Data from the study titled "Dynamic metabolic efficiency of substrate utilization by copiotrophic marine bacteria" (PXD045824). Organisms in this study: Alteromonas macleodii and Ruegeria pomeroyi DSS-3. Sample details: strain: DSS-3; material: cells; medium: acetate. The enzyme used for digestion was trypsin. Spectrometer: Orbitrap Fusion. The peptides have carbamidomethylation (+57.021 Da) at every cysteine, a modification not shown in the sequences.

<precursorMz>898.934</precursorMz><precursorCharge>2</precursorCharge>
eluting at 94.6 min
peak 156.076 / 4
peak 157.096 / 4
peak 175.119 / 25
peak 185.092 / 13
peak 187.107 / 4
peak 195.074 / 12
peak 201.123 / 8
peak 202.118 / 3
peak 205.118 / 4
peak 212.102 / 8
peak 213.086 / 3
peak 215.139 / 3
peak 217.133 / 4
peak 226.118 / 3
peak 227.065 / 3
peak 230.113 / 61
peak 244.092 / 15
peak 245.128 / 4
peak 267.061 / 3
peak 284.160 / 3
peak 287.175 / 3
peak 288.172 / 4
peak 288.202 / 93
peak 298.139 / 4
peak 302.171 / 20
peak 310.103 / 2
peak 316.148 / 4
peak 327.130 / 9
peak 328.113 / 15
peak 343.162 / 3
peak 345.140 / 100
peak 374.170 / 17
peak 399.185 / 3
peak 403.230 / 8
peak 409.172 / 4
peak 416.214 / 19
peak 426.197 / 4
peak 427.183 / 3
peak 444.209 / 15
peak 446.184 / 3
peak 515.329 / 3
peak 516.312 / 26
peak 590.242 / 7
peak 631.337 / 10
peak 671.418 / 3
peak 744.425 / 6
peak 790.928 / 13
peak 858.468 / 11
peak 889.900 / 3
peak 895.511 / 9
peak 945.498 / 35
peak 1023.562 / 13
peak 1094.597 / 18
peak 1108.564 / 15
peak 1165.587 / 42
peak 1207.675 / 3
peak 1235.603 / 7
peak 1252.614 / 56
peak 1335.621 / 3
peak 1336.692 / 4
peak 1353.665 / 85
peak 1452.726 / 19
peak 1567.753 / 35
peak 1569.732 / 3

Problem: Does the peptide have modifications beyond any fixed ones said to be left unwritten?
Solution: No, none to report.

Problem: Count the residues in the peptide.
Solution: It has 16 residues.

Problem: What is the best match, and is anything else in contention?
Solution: TQDVTSGYSNLDLDLR
Est. probability: 0.99

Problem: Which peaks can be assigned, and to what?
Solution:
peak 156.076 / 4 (?)
peak 157.096 / 4 (?)
peak 175.119 / 25 (y1)
peak 185.092 / 13 (?)
peak 187.107 / 4 (?)
peak 195.074 / 12 (?)
peak 201.123 / 8 (internal-VT)
peak 202.118 / 3 (a2)
peak 205.118 / 4 (?)
peak 212.102 / 8 (b2-H2O)
peak 213.086 / 3 (b2-NH3)
peak 215.139 / 3 (?)
peak 217.133 / 4 (?)
peak 226.118 / 3 (?)
peak 227.065 / 3 (?)
peak 230.113 / 61 (b2)
peak 244.092 / 15 (internal-QD)
peak 245.128 / 4 (?)
peak 267.061 / 3 (?)
peak 284.160 / 3 (?)
peak 287.175 / 3 (?)
peak 288.172 / 4 (?)
peak 288.202 / 93 (y2)
peak 298.139 / 4 (internal-DVT-H2O)
peak 302.171 / 20 (?)
peak 310.103 / 2 (?)
peak 316.148 / 4 (internal-DVT)
peak 327.130 / 9 (b3-H2O)
peak 328.113 / 15 (b3-NH3)
peak 343.162 / 3 (internal-QDV)
peak 345.140 / 100 (b3)
peak 374.170 / 17 (?)
peak 399.185 / 3 (?)
peak 403.230 / 8 (y3)
peak 409.172 / 4 (internal-TSGY)
peak 416.214 / 19 (a4)
peak 426.197 / 4 (b4-H2O)
peak 427.183 / 3 (b4-NH3)
peak 444.209 / 15 (b4)
peak 446.184 / 3 (?)
peak 515.329 / 3 (?)
peak 516.312 / 26 (y4)
peak 590.242 / 7 (?)
peak 631.337 / 10 (y5)
peak 671.418 / 3 (?)
peak 744.425 / 6 (y6)
peak 790.928 / 13 (?)
peak 858.468 / 11 (y7)
peak 889.900 / 3 (?)
peak 895.511 / 9 (?)
peak 945.498 / 35 (y8)
peak 1023.562 / 13 (?)
peak 1094.597 / 18 (?)
peak 1108.564 / 15 (y9)
peak 1165.587 / 42 (y10)
peak 1207.675 / 3 (?)
peak 1235.603 / 7 (?)
peak 1252.614 / 56 (y11)
peak 1335.621 / 3 (?)
peak 1336.692 / 4 (?)
peak 1353.665 / 85 (y12)
peak 1452.726 / 19 (y13)
peak 1567.753 / 35 (y14)
peak 1569.732 / 3 (?)

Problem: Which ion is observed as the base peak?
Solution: That peak, m/z 345.140, is b3: the first 3 residues (TQD), charge 1+.